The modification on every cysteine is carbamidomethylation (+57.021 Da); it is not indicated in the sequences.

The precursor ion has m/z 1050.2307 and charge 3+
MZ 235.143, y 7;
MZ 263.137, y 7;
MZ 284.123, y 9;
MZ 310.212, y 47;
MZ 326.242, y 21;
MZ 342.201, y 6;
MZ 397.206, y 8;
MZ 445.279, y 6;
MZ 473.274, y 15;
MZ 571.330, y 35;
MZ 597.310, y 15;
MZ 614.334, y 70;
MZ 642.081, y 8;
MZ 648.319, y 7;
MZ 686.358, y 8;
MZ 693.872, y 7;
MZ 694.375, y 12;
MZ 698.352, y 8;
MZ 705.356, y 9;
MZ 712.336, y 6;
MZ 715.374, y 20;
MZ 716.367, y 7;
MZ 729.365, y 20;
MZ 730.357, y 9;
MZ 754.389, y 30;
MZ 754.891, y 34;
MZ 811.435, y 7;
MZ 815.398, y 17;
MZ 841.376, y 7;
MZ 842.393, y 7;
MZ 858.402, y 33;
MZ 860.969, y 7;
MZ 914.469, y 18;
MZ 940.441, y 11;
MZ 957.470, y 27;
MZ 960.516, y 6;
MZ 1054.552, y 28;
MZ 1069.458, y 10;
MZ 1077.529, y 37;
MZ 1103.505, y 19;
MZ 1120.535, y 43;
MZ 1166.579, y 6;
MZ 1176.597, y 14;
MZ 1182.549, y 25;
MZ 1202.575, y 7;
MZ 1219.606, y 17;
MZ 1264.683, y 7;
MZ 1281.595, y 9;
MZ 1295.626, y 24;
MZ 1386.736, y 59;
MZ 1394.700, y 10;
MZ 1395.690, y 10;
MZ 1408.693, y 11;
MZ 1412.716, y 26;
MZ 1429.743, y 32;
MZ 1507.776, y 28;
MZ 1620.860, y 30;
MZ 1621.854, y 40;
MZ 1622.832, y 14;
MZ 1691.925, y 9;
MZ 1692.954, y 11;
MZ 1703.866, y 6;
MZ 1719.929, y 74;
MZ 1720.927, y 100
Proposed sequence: IVLLDESFHPLNELVPLVYVEDPK(+43.01)GNR - 40%
Marked peaks:
m/z 614.334: y5
m/z 729.365: y6
m/z 858.402: y7
m/z 957.470: y8
m/z 1120.535: y9
m/z 1219.606: y10
m/z 1429.743: y12
m/z 715.374: y12²⁺
m/z 326.242: b3
m/z 1054.552: b9
m/z 1264.683: b11
m/z 1507.776: b13
m/z 754.389: b13²⁺
m/z 1620.860: b14
m/z 1719.929: b15
m/z 597.310: y5-NH3
m/z 712.336: y6-NH3
m/z 841.376: y7-NH3
m/z 940.441: y8-NH3
m/z 1103.505: y9-NH3
m/z 1202.575: y10-NH3
m/z 1412.716: y12-NH3
m/z 1691.925: a15
m/z 235.143: internal VY-CO
m/z 263.137: internal VY
m/z 310.212: internal LVP
m/z 342.201: internal LLD
m/z 473.274: internal PLVY
m/z 754.891: b13²⁺ M+1
m/z 1621.854: b14 M+1
m/z 1720.927: b15 M+1

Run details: The sample originates from Canis lupus lupus. Sample details: material: periodontal ligament stem cells. Proteins were proteolysed with trypsin. Measured on Q Exactive.